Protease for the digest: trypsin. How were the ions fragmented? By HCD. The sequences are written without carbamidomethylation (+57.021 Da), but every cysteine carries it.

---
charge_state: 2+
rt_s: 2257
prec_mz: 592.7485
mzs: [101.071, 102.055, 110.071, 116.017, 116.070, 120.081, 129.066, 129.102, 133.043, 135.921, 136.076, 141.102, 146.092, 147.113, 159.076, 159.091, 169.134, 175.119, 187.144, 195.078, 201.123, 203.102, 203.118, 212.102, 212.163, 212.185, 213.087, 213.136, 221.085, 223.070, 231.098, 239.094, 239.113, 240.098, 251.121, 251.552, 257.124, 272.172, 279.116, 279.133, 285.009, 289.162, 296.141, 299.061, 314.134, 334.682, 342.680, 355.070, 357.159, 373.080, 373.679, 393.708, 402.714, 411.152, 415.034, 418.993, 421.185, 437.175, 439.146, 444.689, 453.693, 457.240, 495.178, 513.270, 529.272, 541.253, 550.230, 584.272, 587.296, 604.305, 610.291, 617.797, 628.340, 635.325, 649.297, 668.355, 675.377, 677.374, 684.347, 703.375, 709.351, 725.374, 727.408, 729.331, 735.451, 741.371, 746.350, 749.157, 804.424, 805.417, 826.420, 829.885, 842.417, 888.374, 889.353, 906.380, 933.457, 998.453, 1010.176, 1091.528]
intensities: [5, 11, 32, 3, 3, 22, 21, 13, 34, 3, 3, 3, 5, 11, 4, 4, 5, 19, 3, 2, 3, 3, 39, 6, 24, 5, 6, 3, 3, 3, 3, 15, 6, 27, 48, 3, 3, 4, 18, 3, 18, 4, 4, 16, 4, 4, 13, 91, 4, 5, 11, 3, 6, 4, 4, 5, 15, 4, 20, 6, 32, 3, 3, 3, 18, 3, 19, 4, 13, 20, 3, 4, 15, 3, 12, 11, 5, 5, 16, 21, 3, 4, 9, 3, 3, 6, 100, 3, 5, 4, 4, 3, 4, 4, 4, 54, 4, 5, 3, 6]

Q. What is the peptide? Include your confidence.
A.
1) FMCPVEGCGK (prob. 99%)

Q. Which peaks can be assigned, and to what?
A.
102.055  imm. E
120.081  imm. F
129.102  y1-H2O
133.043  imm. C(cam)
147.113  y1
251.121  a2
279.116  b2
357.159  internal-CPV
373.679  y7^2
411.152  a3
421.185  y4
439.146  b3
444.689  y8-H2O^2
453.693  y8^2
550.230  y5
649.297  y6
729.331  y7-NH3
746.350  y7
888.374  y8-H2O
889.353  y8-NH3
906.380  y8

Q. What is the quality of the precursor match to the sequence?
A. The calculated value is m/z 592.7485, and the resulting error is 0.0 ppm.